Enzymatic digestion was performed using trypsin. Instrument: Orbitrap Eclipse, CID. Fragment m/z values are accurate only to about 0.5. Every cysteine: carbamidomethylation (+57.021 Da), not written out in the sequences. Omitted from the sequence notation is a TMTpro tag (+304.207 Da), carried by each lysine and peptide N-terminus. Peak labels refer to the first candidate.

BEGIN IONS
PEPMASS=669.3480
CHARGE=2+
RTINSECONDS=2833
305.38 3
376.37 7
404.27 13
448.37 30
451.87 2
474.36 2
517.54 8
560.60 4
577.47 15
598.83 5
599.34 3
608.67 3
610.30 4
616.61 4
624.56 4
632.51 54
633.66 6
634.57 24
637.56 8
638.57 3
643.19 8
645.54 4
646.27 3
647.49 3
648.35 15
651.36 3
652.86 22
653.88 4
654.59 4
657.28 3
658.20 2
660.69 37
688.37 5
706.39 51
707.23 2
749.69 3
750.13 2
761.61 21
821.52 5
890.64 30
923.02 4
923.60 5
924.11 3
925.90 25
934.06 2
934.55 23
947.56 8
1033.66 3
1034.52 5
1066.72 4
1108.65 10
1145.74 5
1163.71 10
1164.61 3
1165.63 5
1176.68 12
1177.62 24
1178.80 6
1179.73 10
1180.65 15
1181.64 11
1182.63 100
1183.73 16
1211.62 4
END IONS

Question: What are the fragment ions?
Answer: 448.37: y4 | 577.47: y5 | 706.39: y6 | 821.52: y7 | 934.55: y8 | 404.27: b1 | 517.54: b2 | 632.51: b3 | 761.61: b4 | 890.64: b5 | 947.56: b6 | 1034.52: b7 | 1163.71: b8 | 688.37: y6-H2O | 1145.74: b8-H2O | 376.37: a1 | 660.69: parent-H2O++ | 633.66: b3 iso1 | 707.23: y6 iso1 | 1164.61: b8 iso1

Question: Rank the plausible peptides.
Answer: VLDEEGSER
Reliability: 99%
Competing matches: none in contention